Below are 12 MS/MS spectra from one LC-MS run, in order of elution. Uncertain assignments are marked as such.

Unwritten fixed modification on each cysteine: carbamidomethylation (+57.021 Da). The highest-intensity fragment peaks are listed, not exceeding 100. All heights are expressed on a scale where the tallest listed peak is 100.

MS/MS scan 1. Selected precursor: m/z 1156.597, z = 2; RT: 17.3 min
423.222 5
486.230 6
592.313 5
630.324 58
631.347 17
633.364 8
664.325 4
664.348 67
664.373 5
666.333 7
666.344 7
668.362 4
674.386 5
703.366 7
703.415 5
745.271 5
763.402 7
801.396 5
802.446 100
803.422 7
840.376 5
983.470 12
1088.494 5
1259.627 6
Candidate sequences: none found

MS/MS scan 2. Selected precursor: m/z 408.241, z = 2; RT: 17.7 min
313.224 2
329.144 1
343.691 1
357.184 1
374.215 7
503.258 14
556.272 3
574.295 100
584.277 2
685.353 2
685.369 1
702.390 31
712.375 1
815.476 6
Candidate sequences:
1. LKAEQAR [good]
Explained intensity: 94%
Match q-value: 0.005
Order not shown by the fragments: Q5-R7
Assigned peaks: 374.215 y3, 503.258 y4, 574.295 y5, 702.390 y6, 313.224 b3, 685.369 y6-NH3, 815.476 precursor, 329.144 internal AEQ

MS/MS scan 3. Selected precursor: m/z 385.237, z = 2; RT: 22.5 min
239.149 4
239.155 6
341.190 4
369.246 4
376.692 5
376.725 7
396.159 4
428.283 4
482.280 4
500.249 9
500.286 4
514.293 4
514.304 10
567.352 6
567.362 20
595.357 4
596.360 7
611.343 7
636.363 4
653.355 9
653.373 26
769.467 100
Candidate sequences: unknown

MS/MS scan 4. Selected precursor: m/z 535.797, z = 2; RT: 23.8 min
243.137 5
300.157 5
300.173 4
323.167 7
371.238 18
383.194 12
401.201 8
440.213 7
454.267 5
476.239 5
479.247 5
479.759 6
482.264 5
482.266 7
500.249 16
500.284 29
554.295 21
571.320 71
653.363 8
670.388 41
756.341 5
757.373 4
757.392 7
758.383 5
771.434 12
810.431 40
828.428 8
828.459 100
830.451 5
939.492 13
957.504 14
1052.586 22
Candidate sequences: no reliable match

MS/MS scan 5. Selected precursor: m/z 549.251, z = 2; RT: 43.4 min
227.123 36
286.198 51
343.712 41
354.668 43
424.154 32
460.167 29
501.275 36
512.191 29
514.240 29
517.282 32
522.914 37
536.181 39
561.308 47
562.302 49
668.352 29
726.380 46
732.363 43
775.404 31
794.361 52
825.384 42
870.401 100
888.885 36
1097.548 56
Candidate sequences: unknown

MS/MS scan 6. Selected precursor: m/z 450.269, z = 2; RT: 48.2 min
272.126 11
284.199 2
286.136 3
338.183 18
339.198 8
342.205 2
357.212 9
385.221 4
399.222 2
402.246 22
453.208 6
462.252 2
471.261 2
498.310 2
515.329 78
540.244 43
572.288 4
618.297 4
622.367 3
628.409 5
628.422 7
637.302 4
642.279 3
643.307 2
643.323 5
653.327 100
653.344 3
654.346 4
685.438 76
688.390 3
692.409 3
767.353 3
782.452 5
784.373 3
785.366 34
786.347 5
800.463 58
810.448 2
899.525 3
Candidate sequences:
1. VDGIIINR [good]
Explained intensity: 48%
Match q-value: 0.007
Order not shown by the fragments: I6-R8
Assigned peaks: 402.246 y3, 515.329 y4, 628.409 y5, 685.438 y6, 800.463 y7, 272.126 b3, 385.221 y3-NH3, 498.310 y4-NH3, 782.452 y7-H2O, 899.525 precursor, 284.199 internal GII, 399.222 internal DGII

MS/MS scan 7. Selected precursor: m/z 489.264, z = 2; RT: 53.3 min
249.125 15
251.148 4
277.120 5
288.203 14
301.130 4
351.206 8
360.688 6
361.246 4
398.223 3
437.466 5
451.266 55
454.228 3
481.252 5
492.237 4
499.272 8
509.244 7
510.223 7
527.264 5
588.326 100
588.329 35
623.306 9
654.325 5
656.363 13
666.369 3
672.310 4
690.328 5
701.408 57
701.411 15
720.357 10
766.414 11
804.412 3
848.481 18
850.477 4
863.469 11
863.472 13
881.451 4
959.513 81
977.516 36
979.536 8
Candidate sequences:
1. EFLHYLR [good]
Explained intensity: 55%
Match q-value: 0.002
Order not shown by the fragments: L6-R7
Assigned peaks: 288.203 y2, 451.266 y3, 588.326 y4, 701.408 y5, 351.206 y5 2+, 848.481 y6, 277.120 b2, 527.264 b4, 690.328 b5, 509.244 b4-H2O, 672.310 b5-H2O, 249.125 a2, 977.516 precursor, 251.148 internal LH, 301.130 internal HY

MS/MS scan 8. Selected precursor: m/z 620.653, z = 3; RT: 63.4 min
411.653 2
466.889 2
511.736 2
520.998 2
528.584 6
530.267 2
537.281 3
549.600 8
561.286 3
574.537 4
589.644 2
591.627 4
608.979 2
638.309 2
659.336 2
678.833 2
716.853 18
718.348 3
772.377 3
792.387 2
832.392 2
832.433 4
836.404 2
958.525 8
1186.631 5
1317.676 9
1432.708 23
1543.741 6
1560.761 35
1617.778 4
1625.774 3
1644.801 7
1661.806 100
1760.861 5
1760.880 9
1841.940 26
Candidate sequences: none found

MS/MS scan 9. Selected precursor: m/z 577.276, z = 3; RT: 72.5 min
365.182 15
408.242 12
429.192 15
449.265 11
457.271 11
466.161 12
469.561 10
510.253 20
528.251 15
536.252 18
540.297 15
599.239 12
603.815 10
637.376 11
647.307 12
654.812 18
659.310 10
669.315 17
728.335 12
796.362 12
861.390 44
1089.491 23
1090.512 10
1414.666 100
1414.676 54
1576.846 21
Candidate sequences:
1. SDLPDIDIDFADTHR [good]
Explained intensity: 44%
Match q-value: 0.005
Order not shown by the fragments: S1-L3, D5-I6, D7-I8, D9-A11, D12-R15
Assigned peaks: 528.251 y4, 861.390 y7, 1089.491 y9, 659.310 y11 2+, 1414.666 y12, 536.252 y9-H2O 2+, 669.315 internal PDIDID

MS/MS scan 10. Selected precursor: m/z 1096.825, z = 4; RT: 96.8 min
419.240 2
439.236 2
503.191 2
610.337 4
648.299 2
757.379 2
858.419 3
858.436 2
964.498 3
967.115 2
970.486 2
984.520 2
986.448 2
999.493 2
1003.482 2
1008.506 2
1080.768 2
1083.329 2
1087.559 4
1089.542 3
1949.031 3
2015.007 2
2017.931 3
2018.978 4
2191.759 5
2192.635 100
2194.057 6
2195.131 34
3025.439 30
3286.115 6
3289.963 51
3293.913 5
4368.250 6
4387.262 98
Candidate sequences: unknown

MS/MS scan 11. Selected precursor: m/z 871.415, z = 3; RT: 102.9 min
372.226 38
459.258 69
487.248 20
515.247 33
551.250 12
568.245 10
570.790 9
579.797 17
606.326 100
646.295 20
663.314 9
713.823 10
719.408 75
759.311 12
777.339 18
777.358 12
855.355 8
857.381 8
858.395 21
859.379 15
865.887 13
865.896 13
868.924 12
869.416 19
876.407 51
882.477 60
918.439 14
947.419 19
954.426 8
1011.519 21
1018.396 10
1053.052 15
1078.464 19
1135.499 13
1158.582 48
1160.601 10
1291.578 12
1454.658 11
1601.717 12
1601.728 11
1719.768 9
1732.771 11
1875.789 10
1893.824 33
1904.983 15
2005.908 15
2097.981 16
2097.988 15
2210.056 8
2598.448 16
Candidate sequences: not identified
Some peaks fit a peptide that may have been co-isolated: TGENIFDVNSGVGYFEYIFSPQK, charge 3, m/z 871.08; its peaks: 372.226 y3, 459.258 y4, 515.247 b5, 606.326 y5, 719.408 y6, 777.339 b7, 876.407 b8, 882.477 y7, 1011.519 y8, 1158.582 y9, 2005.908 b18

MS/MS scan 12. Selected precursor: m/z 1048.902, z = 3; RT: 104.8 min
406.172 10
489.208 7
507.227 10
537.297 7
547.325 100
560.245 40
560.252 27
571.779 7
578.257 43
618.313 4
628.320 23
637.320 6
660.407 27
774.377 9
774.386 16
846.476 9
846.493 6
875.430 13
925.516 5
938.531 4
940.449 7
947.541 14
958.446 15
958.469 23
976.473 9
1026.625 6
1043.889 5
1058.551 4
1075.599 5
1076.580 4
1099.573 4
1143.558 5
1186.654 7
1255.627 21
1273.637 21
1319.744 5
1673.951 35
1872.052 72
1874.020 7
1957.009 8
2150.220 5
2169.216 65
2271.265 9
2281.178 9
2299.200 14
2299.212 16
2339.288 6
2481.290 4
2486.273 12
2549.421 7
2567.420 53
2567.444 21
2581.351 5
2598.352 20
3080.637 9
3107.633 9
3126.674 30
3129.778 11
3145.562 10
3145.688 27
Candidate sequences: unknown

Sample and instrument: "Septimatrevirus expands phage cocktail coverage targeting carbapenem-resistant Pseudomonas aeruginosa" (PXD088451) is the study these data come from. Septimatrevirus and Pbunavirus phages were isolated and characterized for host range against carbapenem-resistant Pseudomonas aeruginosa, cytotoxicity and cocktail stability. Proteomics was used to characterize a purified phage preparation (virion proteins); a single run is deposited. Digested with trypsin. Instrument = timsTOF HT.